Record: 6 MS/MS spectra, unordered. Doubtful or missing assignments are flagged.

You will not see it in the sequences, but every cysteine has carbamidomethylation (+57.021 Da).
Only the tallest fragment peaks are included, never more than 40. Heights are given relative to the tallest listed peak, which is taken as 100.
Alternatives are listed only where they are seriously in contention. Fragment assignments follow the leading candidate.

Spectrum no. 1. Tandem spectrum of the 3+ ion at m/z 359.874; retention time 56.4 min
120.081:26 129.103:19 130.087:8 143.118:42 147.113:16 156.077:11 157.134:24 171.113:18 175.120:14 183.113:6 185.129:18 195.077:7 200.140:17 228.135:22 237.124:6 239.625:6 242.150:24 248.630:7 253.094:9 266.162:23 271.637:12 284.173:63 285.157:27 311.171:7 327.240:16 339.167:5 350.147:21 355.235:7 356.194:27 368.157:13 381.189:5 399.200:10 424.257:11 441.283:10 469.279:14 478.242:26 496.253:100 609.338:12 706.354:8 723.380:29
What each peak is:
175.120: y1 +R
609.338: y5
185.129: b2 +AI
242.150: b3 +G
356.194: b4 +N
469.279: b5 +I
441.283: y4-NH3
339.167: b4-NH3
157.134: a2
Rank 1: AIGNIELGIR plus a sodium ion in place of a proton (+21.982 Da), site not determined, probability 70%; or AIGNILEGIR plus a sodium ion in place of a proton (+21.982 Da), site not determined, probability 20%
The order of two neighbouring residues is in doubt.
Measured neutral mass: 1076.600 Da

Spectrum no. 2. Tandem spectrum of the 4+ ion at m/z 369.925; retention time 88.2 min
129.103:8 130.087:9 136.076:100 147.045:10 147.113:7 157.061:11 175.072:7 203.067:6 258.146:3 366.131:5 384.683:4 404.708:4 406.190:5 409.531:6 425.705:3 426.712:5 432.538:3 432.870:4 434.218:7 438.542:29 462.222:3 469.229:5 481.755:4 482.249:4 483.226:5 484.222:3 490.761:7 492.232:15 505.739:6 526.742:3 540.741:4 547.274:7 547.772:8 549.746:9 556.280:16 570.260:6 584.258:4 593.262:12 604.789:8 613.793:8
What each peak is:
147.113: y1 +K
384.683: y7²⁺
434.218: y8²⁺ +V
490.761: y9²⁺ +I
556.280: y10²⁺ +M
613.793: y11²⁺ +D
366.131: b3 +YSD
129.103: y1-H2O
130.087: y1-NH3
425.705: y8-NH3²⁺
481.755: y9-H2O²⁺
482.249: y9-NH3²⁺
547.274: y10-H2O²⁺
547.772: y10-NH3²⁺
604.789: y11-H2O²⁺
175.072: internal-SD-CO
203.067: internal-SD
136.076: Imm-Y
Rank 1: YSDMIVAAIQAEK with a calcium ion in place of two protons (+37.947 Da); the site is not settled, probability 90%
Protein's organism: Homo sapiens | Measured neutral mass: 1475.671 Da

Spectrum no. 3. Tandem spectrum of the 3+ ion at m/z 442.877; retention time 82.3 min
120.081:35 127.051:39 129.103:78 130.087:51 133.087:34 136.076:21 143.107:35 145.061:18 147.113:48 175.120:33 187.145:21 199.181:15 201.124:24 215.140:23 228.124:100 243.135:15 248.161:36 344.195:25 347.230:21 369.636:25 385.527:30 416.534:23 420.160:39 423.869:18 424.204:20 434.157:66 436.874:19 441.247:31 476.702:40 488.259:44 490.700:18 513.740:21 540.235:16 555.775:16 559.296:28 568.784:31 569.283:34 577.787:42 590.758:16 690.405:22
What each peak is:
147.113: y1 +K
248.161: y2 +T
347.230: y3 +V
577.787: y10²⁺
385.527: y10³⁺
423.869: y11³⁺ +D
129.103: y1-H2O
130.087: y1-NH3
568.784: y10-H2O²⁺
145.061: a2
436.874: precursor-H2O³⁺
424.204: y11³⁺ isotope
569.283: y10-H2O²⁺ isotope
Rank 1: GDGEVLEEIVTK with a calcium ion in place of two protons (+37.947 Da); the site is not settled, probability 40%
Measured neutral mass: 1325.609 Da

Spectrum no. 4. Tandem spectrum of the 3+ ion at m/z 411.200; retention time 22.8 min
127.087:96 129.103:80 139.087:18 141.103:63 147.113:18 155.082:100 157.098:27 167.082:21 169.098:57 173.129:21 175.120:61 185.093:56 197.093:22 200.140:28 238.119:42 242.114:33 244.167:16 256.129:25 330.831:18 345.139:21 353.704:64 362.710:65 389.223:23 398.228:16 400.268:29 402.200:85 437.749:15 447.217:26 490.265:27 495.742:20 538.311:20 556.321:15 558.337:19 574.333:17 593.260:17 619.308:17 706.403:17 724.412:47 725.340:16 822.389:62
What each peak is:
175.120: y1 +R
400.268: y3 +PK
725.340: y6 +ASS[Phospho]
822.389: y7 +P
447.217: y8²⁺ +A
495.742: y9²⁺ +P
330.831: y9³⁺
155.082: b2 +GP
242.114: b3 +S
556.321: y5-H3PO4
724.412: y7-H3PO4
362.710: y7-H3PO4²⁺
398.228: y8-H3PO4²⁺
127.087: a2
141.103: internal-PA-CO
157.098: internal-PS-CO
167.082: internal-PS-H2O
169.098: internal-PA
185.093: internal-PS
238.119: internal-SPA-H2O
256.129: internal-SPA
Rank 1: GPSPAPASS[Phospho]PKR, probability 75%; or GPSPAPAS[Phospho]SPKR, probability 20%
The doubt is over which residue is modified.
Protein's organism: Homo sapiens | Measured neutral mass: 1230.578 Da

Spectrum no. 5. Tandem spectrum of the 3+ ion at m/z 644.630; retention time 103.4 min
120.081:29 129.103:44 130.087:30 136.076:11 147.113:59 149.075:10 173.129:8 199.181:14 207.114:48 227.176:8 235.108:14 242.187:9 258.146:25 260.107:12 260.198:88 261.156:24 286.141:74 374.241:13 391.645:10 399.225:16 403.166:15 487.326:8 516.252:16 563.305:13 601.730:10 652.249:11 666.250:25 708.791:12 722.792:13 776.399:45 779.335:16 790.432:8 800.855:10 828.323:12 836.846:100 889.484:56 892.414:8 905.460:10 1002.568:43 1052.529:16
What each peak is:
147.113: y1 +K
260.198: y2 +I
260.107: b2 +MQ
129.103: y1-H2O
130.087: y1-NH3
242.187: y2-H2O
892.414: y14-NH3²⁺
136.076: Imm-Y
Rank 1: MQQQLDEYQELLDIK, carrying a calcium ion in place of two protons (+37.947 Da) at an undetermined site, probability 40%
Measured neutral mass: 1930.868 Da

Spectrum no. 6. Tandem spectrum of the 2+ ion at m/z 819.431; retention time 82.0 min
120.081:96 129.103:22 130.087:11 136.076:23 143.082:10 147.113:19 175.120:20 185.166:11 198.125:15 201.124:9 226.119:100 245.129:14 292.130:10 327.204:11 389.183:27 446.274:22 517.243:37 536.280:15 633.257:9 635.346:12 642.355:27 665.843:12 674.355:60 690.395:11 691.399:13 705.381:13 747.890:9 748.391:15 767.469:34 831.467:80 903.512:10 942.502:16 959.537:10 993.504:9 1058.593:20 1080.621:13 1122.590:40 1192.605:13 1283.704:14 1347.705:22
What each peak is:
147.113: y1 +K
536.280: y4 +M[Oxidation]LE
635.346: y5 +V
831.467: y7 +PV
1122.590: y9 +YQ
1347.705: y11 +PQ
674.355: y11²⁺
747.890: y12²⁺ +F
143.082: b2 +AA
129.103: y1-H2O
130.087: y1-NH3
767.469: y7-CH4SO
942.502: y8-NH3
1058.593: y9-CH4SO
1283.704: y11-CH4SO
642.355: y11-CH4SO²⁺
665.843: y11-NH3²⁺
198.125: internal-PQ-CO
226.119: internal-PQ
245.129: internal-FP
292.130: internal-QY
389.183: internal-PQY
517.243: internal-PQYQ
120.081: Imm-F
136.076: Imm-Y
748.391: y12²⁺ isotope
Rank 1: AAFPQYQPVVM[Oxidation]LEK with an M+1 precursor, probability 99%
Chemical formula: C76H117N17O21S | Bond coverage: 7 of 13 | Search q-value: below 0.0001 | Protein's organism: Homo sapiens | Measured neutral mass: 1636.847 Da (M+1 peak) | Order not fixed by the main ion series: P4-Q5, Y6-Q7, P8-V9, M11-E13

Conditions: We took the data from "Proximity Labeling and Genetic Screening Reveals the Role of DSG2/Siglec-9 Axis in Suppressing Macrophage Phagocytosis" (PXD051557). organism=Homo sapiens. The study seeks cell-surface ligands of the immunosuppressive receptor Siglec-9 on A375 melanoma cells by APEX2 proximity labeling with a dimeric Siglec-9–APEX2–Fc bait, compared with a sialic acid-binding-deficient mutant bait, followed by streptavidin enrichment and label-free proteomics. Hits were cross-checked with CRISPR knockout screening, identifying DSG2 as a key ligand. The sample: strain: A375 melanoma cell line; material: cells; extract: streptavidin enrichment of biotinylated proteins. Cleavage enzyme: trypsin. Measured on Q Exactive (HCD).